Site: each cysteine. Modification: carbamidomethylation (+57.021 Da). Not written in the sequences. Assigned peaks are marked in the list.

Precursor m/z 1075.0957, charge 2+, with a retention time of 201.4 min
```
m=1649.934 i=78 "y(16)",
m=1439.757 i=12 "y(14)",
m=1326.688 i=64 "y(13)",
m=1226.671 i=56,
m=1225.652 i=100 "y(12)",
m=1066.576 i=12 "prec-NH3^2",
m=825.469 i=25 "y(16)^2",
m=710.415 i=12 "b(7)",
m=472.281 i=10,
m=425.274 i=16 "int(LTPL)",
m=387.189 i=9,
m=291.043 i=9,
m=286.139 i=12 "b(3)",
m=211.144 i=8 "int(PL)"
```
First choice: GLDLTPLLTPASELNPTAGIR - 0.90
Theoretical neutral mass: 2148.1790 Da
Precursor error: -1.0 ppm
Intensity explained: 80%
Source protein: glutamate synthase (ferredoxin) (THAPSDRAFT_29861, B8CBI7)
Position in protein: 1217-1237
Residues the ladder does not order: G1-D3, L4-T5, P6-L7, P10-R21

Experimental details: Recorded for this sample: organism: Thalassiosira pseudonana; strain: CCMP1335; material: whole cells; treatment: zinc added (no cobalt); time: log phase; medium: EDTA-buffered trace metal seawater medium. Enzyme: trypsin. Data were collected on Q Exactive.